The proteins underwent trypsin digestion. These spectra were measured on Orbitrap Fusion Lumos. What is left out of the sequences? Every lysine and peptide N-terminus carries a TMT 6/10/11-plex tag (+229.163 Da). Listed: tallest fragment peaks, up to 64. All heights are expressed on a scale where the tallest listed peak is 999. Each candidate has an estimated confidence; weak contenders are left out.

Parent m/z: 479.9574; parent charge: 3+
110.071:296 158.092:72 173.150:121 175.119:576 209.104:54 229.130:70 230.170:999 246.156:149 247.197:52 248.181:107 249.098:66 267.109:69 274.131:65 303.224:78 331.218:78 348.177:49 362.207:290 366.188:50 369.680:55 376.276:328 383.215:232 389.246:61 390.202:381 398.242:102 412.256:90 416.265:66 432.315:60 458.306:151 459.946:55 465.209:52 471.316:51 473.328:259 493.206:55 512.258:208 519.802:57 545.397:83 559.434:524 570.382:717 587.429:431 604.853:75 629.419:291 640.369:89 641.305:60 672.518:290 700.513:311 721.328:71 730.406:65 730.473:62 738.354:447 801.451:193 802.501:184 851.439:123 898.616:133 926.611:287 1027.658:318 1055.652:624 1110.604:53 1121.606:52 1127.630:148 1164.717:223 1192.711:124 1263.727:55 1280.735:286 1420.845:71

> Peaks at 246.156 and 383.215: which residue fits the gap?
The two peaks differ by 137.059; this matches histidine (H), residue mass 137.059.

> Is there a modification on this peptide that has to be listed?
Nope.

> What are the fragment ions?
110.07 is imm H | 158.09 is y1-NH3 | 175.12 is y1 | 209.10 is int. HA | 229.13 is y2-NH3 | 230.17 is whole tag | 246.16 is y2 | 249.10 is int. EH-H2O | 267.11 is int. EH | 366.19 is y3-NH3 | 369.68 is y6^2+ | 383.22 is y3 | 493.21 is int. PEEH | 512.26 is y4 | 559.43 is a1 | 587.43 is b1 | 641.31 is y5 | 672.52 is a2 | 700.51 is b2 | 721.33 is y6-NH3 | 738.35 is y6 | 851.44 is y7 | 898.62 is a4 | 926.61 is b4 | 1027.66 is a5 | 1055.65 is b5 | 1164.72 is a6 | 1192.71 is b6

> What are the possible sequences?
KLPEEHAR
ID confidence: confident